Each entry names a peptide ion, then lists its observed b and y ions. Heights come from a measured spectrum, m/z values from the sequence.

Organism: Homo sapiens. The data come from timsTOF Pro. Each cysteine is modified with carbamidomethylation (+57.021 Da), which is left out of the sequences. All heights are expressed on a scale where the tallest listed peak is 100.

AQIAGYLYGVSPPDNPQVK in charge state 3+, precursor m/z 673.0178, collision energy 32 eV
447.738 -- 100 "y8 2+"
471.293 -- 70 "y4"
604.309 -- 59 "b6"
717.393 -- 43 "b7"
894.468 -- 22 "y8"
937.478 -- 40 "b9"
981.500 -- 16 "y9"
1137.590 -- 8 "y11"

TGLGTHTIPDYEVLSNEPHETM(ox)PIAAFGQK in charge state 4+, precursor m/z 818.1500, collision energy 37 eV
497.254 -- 47 "b10 2+"
550.298 -- 52 "y5"
567.289 -- 31 "b6"
621.336 -- 18 "y6"
643.307 -- 53 "b12 2+"
668.336 -- 38 "b7"
692.841 -- 44 "b13 2+"
721.858 -- 47 "y13 2+"
734.420 -- 44 "y7"
781.420 -- 31 "b8"
831.472 -- 42 "y8"
843.401 -- 43 "y15 2+"
886.917 -- 59 "y16 2+"
943.459 -- 100 "y17 2+"
993.500 -- 6 "b10"
1079.555 -- 36 "y10"
1360.647 -- 5 "b25 2+"

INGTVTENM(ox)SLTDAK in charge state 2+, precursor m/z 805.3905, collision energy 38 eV
218.150 -- 21 "y2"
228.134 -- 71 "b2"
333.177 -- 45 "y3"
386.203 -- 86 "b4"
434.225 -- 64 "y4"
485.272 -- 48 "b5"
547.309 -- 76 "y5"
634.341 -- 71 "y6"
715.362 -- 100 "b7"
781.376 -- 46 "y7"
895.419 -- 59 "y8"
976.440 -- 87 "b9"
1024.462 -- 65 "y9"
1125.509 -- 51 "y10"
1224.578 -- 58 "y11"
1382.647 -- 47 "y13"

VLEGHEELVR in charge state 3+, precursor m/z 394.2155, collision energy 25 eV
391.711 -- 70 "y6 2+"
420.222 -- 71 "y7 2+"
484.743 -- 81 "y8 2+"
516.314 -- 13 "y4"
645.357 -- 100 "y5"
782.416 -- 26 "y6"
839.437 -- 47 "y7"

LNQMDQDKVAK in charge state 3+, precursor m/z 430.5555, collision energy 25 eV
356.193 -- 39 "b3"
402.217 -- 47 "y7 2+"
445.313 -- 48 "y4"
467.737 -- 68 "y8 2+"
560.340 -- 53 "y5"
572.277 -- 97 "b10 2+"
588.788 -- 100 "y10 2+"
688.399 -- 45 "y6"
803.426 -- 55 "y7"
934.466 -- 28 "y8"

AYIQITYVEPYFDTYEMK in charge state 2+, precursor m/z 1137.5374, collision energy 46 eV
235.108 -- 83 "b2"
348.192 -- 69 "b3"
476.250 -- 73 "b4"
589.334 -- 100 "b5"
671.307 -- 44 "y5"
690.382 -- 20 "b6"
853.445 -- 19 "b7"
933.402 -- 66 "y7"
952.514 -- 74 "b8"
1081.556 -- 46 "b9"
1096.466 -- 58 "y8"
1193.518 -- 53 "y9"
1322.561 -- 64 "y10"
1341.672 -- 8 "b11"
1421.629 -- 8 "y11"
1488.741 -- 37 "b12"
1584.693 -- 18 "y12"

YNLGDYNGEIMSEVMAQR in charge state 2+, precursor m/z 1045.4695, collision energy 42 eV
278.114 -- 67 "b2"
374.215 -- 100 "y3"
391.198 -- 43 "b3"
448.219 -- 29 "b4"
505.255 -- 64 "y4"
563.246 -- 26 "b5"
604.324 -- 59 "y5"
726.309 -- 62 "b6"
733.366 -- 47 "y6"
820.398 -- 47 "y7"
840.352 -- 46 "b7"
951.439 -- 34 "y8"
1026.416 -- 20 "b9"
1064.523 -- 44 "y9"
1250.587 -- 59 "y11"
1270.541 -- 54 "b11"
1357.573 -- 14 "b12"
1364.630 -- 19 "y12"
1486.615 -- 40 "b13"
1527.693 -- 13 "y13"
1585.684 -- 25 "b14"

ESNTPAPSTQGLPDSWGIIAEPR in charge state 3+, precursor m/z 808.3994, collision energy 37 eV
272.172 -- 99 "y2"
331.125 -- 51 "b3"
401.214 -- 100 "y3"
432.173 -- 82 "b4"
472.251 -- 35 "y4"
529.225 -- 39 "b5"
585.336 -- 82 "y5"
600.262 -- 13 "b6"
620.820 -- 67 "y11 2+"
677.362 -- 38 "y12 2+"
698.420 -- 39 "y6"
755.441 -- 7 "y7"
784.347 -- 44 "b8"
885.395 -- 50 "b9"
912.468 -- 43 "y17 2+"
941.520 -- 31 "y8"
996.513 -- 63 "y19 2+"
1013.453 -- 39 "b10"
1028.552 -- 31 "y9"
1070.475 -- 49 "b11"
1143.579 -- 21 "y10"
1183.559 -- 28 "b12"
1240.632 -- 55 "y11"
1353.716 -- 19 "y12"

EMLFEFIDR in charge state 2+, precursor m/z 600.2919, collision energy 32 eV
261.090 -- 42 "b2"
290.146 -- 27 "y2"
374.174 -- 19 "b3"
403.230 -- 9 "y3"
550.298 -- 62 "y4"
679.341 -- 100 "y5"
826.409 -- 36 "y6"
939.493 -- 77 "y7"
1070.534 -- 13 "y8"

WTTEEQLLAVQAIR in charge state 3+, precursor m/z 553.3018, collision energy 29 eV
288.203 -- 30 "y2"
359.240 -- 81 "y3"
487.299 -- 100 "y4"
506.319 -- 47 "y9 2+"
518.225 -- 33 "b4"
586.367 -- 59 "y5"
647.267 -- 63 "b5"
657.404 -- 98 "y6"
770.488 -- 61 "y7"
775.326 -- 33 "b6"
883.572 -- 30 "y8"
888.410 -- 18 "b7"
1001.494 -- 26 "b8"
1171.599 -- 27 "b10"

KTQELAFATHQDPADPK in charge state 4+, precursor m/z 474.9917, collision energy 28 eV
244.166 -- 99 "y2"
336.190 -- 100 "b6 2+"
358.208 -- 30 "b3"
487.251 -- 97 "b4"
527.282 -- 39 "y5"
564.296 -- 88 "b10 2+"
600.335 -- 75 "b5"
649.312 -- 85 "y12 2+"
671.372 -- 37 "b6"
770.368 -- 40 "y7"
834.405 -- 41 "y15 2+"
907.427 -- 22 "y8"

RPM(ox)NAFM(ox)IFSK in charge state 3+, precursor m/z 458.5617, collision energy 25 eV
234.145 -- 54 "y2"
254.161 -- 49 "b2"
381.213 -- 73 "y3"
401.197 -- 63 "b3"
440.694 -- 81 "b7 2+"
487.244 -- 72 "y8 2+"
494.297 -- 42 "y4"
515.240 -- 100 "b4"
586.277 -- 69 "b5"
641.333 -- 67 "y5"
733.345 -- 98 "b6"
788.401 -- 45 "y6"